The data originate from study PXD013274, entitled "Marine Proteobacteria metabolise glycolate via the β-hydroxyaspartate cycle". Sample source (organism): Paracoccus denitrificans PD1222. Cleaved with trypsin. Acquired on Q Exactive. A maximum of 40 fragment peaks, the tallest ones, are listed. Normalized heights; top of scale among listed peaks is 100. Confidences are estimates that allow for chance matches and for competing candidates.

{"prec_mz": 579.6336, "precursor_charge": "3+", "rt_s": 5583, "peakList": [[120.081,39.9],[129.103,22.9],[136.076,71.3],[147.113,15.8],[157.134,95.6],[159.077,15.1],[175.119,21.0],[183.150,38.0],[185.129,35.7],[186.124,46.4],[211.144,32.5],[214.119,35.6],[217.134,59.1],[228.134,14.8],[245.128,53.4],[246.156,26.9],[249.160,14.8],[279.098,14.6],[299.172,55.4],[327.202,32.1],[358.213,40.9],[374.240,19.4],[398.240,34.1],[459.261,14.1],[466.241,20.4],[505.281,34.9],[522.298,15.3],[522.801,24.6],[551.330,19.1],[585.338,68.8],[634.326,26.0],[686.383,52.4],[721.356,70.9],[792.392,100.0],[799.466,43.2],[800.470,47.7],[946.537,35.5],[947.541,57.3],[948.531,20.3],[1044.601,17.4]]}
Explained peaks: y1 +K = 147.113, y3 +NL = 374.240, y4 +M = 505.281, y5 +E = 634.326, y6 +S = 721.356, y7 +A = 792.392, b2 +AI = 185.129, b3 +N = 299.172, b4 +V = 398.240, y1-H2O = 129.103, a2 = 157.134, int GVA = 228.134, int INV = 327.202, imm(Y) = 136.076
Peptide call: AINVLYDGVASEMNLK - near certain, 99%
Modifications: none
Precursor error: -1.4 ppm
Explained intensity: 42%
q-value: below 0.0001
Taxon: Paracoccus denitrificans
Probably mixed in: LPFLTPLEAR [z=2] - y1 = 175.119, b2 = 211.144, y2 = 246.156, b3 = 358.213, y5 = 585.338, y6 = 686.383, y7 = 799.466, y8 = 946.537